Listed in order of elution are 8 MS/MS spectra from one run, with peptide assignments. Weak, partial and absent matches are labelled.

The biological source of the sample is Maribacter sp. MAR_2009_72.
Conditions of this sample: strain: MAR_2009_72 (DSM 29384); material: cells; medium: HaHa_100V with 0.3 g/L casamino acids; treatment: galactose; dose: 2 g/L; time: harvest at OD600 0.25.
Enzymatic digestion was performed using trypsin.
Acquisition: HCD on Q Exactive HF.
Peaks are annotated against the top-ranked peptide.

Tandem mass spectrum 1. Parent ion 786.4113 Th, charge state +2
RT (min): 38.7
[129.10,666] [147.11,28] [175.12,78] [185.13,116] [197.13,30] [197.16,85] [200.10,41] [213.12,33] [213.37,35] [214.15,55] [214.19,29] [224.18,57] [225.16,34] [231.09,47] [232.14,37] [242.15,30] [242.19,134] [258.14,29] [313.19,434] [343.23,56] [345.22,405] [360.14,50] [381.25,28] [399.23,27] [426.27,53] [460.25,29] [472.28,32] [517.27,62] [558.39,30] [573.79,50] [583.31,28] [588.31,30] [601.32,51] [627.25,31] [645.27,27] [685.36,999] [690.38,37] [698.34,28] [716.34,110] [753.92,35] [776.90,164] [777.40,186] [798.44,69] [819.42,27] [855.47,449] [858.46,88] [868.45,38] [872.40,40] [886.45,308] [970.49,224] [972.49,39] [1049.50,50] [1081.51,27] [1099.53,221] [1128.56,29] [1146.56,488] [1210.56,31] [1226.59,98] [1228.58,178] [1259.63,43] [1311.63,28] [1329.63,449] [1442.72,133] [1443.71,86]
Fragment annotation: 175.12 (y1), 214.19 (a2), 224.18 (b2-H2O), 225.16 (b2-NH3), 232.14 (y2), 242.19 (b2), 343.23 (b3), 345.22 (y3), 360.14 (internal-TEE), 460.25 (y4), 472.28 (b4), 517.27 (y5), 583.31 (b5-H2O), 588.31 (y6), 601.32 (b5), 685.36 (y7), 698.34 (b6-H2O), 716.34 (b6), 776.90 (parent-H2O(2+)), 777.40 (parent-NH3(2+)), 798.44 (y8), 855.47 (y9), 868.45 (b8-H2O), 886.45 (b8), 970.49 (y10), 1081.51 (y11-H2O), 1099.53 (y11), 1210.56 (y12-H2O), 1226.59 (b12), 1228.58 (y12), 1311.63 (y13-H2O), 1329.63 (y13), 1442.72 (y14)
Best match: KLTEEDGLPAGDLGR at M+1, 0.99
Backbone bonds with an ion: 14 of 14

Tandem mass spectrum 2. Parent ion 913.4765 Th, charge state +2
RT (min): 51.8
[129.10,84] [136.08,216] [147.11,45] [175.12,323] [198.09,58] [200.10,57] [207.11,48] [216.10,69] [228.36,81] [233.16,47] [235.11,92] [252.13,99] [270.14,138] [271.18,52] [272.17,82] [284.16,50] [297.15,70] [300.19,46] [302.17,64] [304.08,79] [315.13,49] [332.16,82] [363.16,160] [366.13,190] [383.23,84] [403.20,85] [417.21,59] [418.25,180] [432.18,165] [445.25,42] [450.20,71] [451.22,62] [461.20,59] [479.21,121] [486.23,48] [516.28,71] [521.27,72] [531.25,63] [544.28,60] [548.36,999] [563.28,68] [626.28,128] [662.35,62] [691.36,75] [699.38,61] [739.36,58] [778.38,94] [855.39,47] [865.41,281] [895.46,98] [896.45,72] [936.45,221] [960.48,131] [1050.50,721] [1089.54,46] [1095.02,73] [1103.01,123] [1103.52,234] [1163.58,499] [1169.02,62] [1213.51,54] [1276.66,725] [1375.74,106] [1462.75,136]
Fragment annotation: 136.08 (Y immonium), 175.12 (y1), 198.09 (internal-QS-H2O), 200.10 (internal-AQ), 207.11 (a2), 216.10 (internal-QS), 235.11 (b2), 272.17 (y2), 363.16 (b3), 432.18 (b4-H2O), 450.20 (b4), 531.25 (b5-H2O), 544.28 (y6), 662.35 (b6), 691.36 (y7), 778.38 (y8), 865.41 (y9), 936.45 (y10), 1050.50 (y11), 1163.58 (y12), 1276.66 (y13), 1375.74 (y14), 1462.75 (y15)
Best match: YAQSVLINASSFGGSAPR at M+1, 0.90
Backbone bonds with an ion: 13 of 17

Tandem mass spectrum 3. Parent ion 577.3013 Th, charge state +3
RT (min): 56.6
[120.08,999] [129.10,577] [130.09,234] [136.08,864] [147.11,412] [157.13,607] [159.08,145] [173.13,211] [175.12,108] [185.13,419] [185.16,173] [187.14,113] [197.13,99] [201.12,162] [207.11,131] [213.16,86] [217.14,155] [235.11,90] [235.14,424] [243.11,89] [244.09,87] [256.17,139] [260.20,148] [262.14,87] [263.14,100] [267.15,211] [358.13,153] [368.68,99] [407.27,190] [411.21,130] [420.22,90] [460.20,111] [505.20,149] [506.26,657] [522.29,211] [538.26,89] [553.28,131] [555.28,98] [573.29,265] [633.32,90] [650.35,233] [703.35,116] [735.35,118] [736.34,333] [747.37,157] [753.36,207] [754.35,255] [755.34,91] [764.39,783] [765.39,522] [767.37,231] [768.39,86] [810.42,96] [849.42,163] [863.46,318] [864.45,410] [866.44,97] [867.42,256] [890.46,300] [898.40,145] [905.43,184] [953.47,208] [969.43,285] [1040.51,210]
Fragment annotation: 120.08 (F immonium), 129.10 (y1-H2O), 130.09 (y1-NH3), 147.11 (y1), 260.20 (y2), 267.15 (a2), 358.13 (internal-NQD), 407.27 (y3), 505.20 (internal-NQDF), 522.29 (y4), 538.26 (b4), 633.32 (y5-NH3), 650.35 (y5), 747.37 (y6-NH3), 754.35 (b6), 764.39 (y6), 849.42 (b7-H2O), 863.46 (y7), 867.42 (b7)
Best match: FFKDN(+0.98)TLVNQDFIK, 0.50 or FFKDNTLVN(+0.98)QDFIK, 0.25 or FFKDNTLVNQDFIK at M+1, 0.15

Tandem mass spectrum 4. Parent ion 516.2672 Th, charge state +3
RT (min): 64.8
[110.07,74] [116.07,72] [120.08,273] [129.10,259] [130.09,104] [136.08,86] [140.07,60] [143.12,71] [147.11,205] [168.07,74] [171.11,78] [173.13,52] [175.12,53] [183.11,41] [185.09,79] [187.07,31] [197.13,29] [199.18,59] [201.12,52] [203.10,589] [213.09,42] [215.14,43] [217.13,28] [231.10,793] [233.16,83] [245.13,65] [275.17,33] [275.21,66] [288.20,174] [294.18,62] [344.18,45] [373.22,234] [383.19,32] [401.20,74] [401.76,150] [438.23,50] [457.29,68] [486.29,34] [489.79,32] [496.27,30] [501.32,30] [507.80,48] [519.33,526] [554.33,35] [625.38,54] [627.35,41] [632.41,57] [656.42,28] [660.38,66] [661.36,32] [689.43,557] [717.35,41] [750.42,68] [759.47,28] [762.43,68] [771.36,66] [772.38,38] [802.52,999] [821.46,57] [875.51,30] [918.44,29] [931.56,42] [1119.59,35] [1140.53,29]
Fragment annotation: 110.07 (H immonium), 120.08 (F immonium), 129.10 (y1-H2O), 130.09 (y1-NH3), 143.12 (a2), 147.11 (y1), 171.11 (b2), 294.18 (y2), 554.33 (y4), 625.38 (y5), 717.35 (y12(2+)), 762.43 (y6), 875.51 (y7), 1119.59 (y9), 1140.53 (b10)
Best match: IGNE(+14.02)DELHAFLFK, 0.55 or IGNEDE(+14.02)LHAFLFK, 0.15

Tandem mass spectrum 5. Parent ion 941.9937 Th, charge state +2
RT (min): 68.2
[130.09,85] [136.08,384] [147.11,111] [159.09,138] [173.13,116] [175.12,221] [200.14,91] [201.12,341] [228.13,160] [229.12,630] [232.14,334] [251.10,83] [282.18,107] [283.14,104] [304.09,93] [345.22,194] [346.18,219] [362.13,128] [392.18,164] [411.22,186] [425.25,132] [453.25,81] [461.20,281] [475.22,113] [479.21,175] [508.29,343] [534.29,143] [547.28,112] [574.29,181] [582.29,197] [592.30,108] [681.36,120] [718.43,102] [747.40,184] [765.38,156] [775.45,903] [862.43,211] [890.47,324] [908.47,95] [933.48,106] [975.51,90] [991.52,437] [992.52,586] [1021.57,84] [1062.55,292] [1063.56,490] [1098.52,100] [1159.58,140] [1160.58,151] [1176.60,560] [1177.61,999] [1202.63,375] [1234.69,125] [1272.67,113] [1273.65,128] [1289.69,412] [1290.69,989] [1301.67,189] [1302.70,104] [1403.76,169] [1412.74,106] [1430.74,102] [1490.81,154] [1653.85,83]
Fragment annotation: 136.08 (Y immonium), 175.12 (y1), 200.14 (internal-LN-CO), 201.12 (a2), 228.13 (internal-LN), 229.12 (b2), 232.14 (y2), 251.10 (internal-YS), 345.22 (y3), 392.18 (b3), 461.20 (b4-H2O), 479.21 (b4), 508.29 (y4), 574.29 (b5-H2O), 592.30 (b5), 718.43 (y6), 775.45 (y7), 991.52 (b9), 992.52 (b9+i), 1062.55 (y10), 1063.56 (y10+i), 1159.58 (y11-NH3), 1160.58 (y11-NH3+i), 1176.60 (y11), 1177.61 (y11+i), 1272.67 (y12-NH3), 1289.69 (y12), 1290.69 (y12+i)
Best match: VEYSILNATDGPIYLGR at M+2, 0.70 or VEYSILN(+0.98)ATDGPIYLGR at M+1, 0.30

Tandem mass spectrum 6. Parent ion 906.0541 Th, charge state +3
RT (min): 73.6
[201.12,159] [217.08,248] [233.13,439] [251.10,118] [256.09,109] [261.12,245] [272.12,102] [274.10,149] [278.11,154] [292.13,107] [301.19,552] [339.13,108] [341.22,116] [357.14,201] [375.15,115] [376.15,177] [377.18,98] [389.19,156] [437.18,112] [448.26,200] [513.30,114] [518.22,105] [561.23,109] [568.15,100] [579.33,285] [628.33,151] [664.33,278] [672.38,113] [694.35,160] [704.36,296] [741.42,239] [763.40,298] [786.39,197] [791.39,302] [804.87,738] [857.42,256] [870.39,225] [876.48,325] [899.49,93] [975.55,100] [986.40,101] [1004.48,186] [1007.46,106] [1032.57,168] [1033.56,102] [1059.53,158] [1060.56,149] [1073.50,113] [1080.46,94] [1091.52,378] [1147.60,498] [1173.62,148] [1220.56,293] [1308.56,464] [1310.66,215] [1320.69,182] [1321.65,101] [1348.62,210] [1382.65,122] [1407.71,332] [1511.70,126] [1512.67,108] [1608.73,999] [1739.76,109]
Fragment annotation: 217.08 (b2), 256.09 (b3-H2O), 274.10 (b3), 292.13 (internal-GFS), 357.14 (b4-H2O), 375.15 (b4), 561.23 (b6-H2O), 579.33 (y4), 694.35 (y5), 804.87 (y12(2+)), 857.42 (y6), 870.39 (y13(2+)), 1004.48 (y7), 1073.50 (y8-H2O), 1091.52 (y8), 1220.56 (y9), 1348.62 (y10), 1608.73 (y12), 1739.76 (y13)
Best match: TDGTFGFSYMPYQESFYDFKER at M+1, 0.90
Backbone bonds with an ion: 12 of 21

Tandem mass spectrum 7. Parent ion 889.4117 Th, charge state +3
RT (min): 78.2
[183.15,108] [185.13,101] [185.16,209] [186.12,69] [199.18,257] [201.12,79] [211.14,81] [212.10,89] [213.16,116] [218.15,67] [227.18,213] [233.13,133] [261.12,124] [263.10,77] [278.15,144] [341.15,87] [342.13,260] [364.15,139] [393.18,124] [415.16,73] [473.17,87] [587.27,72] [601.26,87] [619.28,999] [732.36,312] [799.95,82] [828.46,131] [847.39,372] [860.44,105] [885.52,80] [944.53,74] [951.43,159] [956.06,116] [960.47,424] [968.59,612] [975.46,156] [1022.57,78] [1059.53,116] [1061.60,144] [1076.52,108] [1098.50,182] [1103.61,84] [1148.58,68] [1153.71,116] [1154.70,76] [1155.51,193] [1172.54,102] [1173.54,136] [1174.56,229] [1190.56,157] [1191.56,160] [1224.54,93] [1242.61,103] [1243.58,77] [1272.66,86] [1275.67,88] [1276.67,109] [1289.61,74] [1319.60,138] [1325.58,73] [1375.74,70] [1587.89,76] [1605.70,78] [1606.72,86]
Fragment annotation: 183.15 (internal-IP-CO), 185.13 (b2), 185.16 (internal-IV-CO), 211.14 (internal-IP), 213.16 (internal-IV), 261.12 (y2-NH3), 263.10 (internal-FD), 278.15 (y2), 342.13 (internal-PED), 364.15 (internal-TFD), 393.18 (y3), 473.17 (internal-PEDM), 601.26 (y5-H2O), 619.28 (y5), 732.36 (y6), 847.39 (y7), 951.43 (b8), 960.47 (y8), 1059.53 (y9), 1098.50 (b9), 1155.51 (b10), 1174.56 (y10), 1224.54 (b11-H2O), 1325.58 (b12-H2O), 1605.70 (b14)
Best match: AIVWHDDNFGSTFDVIDIPEDMK at M+2, 0.99
Backbone bonds with an ion: 12 of 22; Source protein: Elongation factor G (fusA, A0A1H4N8W1)

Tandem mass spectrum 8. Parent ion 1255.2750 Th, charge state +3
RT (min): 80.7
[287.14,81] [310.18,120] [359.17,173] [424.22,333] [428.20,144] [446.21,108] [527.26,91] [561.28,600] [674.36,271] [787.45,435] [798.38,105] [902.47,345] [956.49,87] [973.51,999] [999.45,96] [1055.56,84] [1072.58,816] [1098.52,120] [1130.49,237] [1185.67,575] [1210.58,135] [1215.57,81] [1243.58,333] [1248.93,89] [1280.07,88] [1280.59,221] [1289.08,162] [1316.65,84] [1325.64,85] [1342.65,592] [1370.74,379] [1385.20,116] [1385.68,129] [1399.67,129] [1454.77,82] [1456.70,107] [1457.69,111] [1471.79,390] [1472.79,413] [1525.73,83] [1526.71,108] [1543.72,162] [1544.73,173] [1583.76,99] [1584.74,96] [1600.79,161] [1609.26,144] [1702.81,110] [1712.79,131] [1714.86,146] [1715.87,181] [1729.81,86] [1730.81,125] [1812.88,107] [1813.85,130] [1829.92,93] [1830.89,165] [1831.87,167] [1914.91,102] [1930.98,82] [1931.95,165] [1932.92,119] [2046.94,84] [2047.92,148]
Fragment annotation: 287.14 (internal-TNA), 310.18 (y2), 359.17 (b3), 424.22 (y3), 428.20 (b4-H2O), 446.21 (b4), 527.26 (b5-H2O), 561.28 (y4), 674.36 (y5), 787.45 (y6), 902.47 (y7), 956.49 (y8-NH3), 973.51 (y8), 1055.56 (y9-NH3), 1072.58 (y9), 1130.49 (b10), 1185.67 (y10), 1210.58 (y22(2+)), 1243.58 (b11), 1248.93 (parent-NH3(3+)), 1280.07 (b24-H2O(2+)), 1289.08 (b24(2+)), 1316.65 (y24(2+)), 1325.64 (b12-NH3), 1342.65 (b12), 1370.74 (y12), 1385.20 (y25(2+)), 1399.67 (b13), 1454.77 (y13-NH3), 1456.70 (b14), 1471.79 (y13), 1472.79 (y13+i), 1525.73 (b15-H2O), 1526.71 (b15-NH3), 1543.72 (b15), 1544.73 (b29(2+)), 1609.26 (y29(2+)), 1712.79 (b16-NH3), 1715.87 (y15), 1729.81 (b16), 1730.81 (b16+i), 1812.88 (y16-H2O), 1813.85 (b17-NH3), 1830.89 (y16), 1914.91 (y17-NH3), 1931.95 (y17), 2046.94 (b19)
Best match: MLNSVDDFAHLVGGSWTTDN(+0.98)ETNALVADLLHNYK at M+2, 0.85
Backbone bonds with an ion: 25 of 33